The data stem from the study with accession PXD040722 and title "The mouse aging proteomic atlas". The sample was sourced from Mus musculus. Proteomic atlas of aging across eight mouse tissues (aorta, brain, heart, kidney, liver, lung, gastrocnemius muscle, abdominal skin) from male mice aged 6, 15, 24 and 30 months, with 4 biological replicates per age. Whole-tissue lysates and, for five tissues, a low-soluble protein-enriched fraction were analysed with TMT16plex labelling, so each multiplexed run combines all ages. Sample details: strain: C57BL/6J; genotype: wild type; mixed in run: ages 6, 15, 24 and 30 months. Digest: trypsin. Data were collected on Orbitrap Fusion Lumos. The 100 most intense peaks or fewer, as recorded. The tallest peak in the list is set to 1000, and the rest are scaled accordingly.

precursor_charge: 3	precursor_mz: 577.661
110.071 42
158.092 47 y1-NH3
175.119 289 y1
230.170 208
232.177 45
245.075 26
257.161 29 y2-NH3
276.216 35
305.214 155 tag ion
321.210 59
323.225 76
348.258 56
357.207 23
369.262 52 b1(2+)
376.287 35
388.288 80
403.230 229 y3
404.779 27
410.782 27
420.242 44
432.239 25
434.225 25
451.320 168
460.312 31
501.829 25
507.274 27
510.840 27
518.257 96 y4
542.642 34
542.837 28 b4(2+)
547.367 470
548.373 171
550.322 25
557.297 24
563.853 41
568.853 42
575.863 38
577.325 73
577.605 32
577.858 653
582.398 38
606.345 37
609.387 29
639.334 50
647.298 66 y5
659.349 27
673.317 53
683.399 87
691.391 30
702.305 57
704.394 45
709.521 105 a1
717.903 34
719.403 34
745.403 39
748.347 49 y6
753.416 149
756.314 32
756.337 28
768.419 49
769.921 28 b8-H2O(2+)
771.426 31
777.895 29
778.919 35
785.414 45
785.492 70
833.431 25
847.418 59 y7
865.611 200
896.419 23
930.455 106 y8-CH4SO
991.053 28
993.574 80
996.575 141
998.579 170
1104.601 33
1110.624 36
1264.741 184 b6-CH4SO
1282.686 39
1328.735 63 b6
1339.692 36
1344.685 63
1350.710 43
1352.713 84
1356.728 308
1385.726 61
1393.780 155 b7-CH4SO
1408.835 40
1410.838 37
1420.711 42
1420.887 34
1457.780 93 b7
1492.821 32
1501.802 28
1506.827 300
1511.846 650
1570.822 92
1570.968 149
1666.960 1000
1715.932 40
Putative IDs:
* [+304.2071]-K[+304.2071]M[+15.9949]VTEDEVR - 90%
Modified residues: a TMTpro tag on the N-terminus, a TMTpro tag on K1 and oxidation on M2; Intensity explained: 20%; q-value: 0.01; Protein match: Large ribosomal subunit protein mL39 (Mrpl39, Q9JKF7); Organism: Mus musculus